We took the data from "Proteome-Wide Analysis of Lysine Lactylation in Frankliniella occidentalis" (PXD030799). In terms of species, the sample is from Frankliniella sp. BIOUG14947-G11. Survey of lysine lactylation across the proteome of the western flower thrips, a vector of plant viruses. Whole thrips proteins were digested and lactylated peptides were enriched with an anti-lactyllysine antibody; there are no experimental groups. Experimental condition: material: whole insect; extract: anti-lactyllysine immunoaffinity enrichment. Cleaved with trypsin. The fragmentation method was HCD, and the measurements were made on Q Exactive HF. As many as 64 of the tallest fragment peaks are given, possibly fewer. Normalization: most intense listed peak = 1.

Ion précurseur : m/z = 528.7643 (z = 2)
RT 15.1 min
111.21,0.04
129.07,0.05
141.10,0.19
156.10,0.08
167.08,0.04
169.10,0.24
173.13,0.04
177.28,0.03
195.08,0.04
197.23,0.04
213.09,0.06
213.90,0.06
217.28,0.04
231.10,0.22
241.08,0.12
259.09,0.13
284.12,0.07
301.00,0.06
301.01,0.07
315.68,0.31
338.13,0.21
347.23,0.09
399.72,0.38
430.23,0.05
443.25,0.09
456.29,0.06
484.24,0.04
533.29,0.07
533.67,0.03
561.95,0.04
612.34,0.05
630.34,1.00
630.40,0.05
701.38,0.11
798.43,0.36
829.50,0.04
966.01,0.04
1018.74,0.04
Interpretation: EEPAPGEK[Lactyl]K
Confidence in the match: uncertain, 60%
Also possible: EEPAPGEKK[Lactyl], outside chance, 30%
Localization is not certain.
Neutral mass: 1055.514 Da
Matched peaks (best match):
111.21,0.04 <?>
129.07,0.05 <?>
141.10,0.19 <PA-CO internal>
156.10,0.08 <?>
167.08,0.04 <?>
169.10,0.24 <PA internal>
173.13,0.04 <?>
177.28,0.03 <?>
195.08,0.04 <?>
197.23,0.04 <?>
213.09,0.06 <?>
213.90,0.06 <?>
217.28,0.04 <?>
231.10,0.22 <a2>
241.08,0.12 <b2-H2O>
259.09,0.13 <b2>
284.12,0.07 <PGE internal>
301.00,0.06 <?>
301.01,0.07 <?>
315.68,0.31 <y5^2>
338.13,0.21 <b3-H2O>
347.23,0.09 <y2>
399.72,0.38 <y7^2>
430.23,0.05 <?>
443.25,0.09 <?>
456.29,0.06 <?>
484.24,0.04 <PGEK[Lactyl] internal>
533.29,0.07 <y4>
533.67,0.03 <?>
561.95,0.04 <?>
612.34,0.05 <y5-H2O>
630.34,1.00 <y5>
630.40,0.05 <?>
701.38,0.11 <y6>
798.43,0.36 <y7>
829.50,0.04 <?>
966.01,0.04 <?>
1018.74,0.04 <?>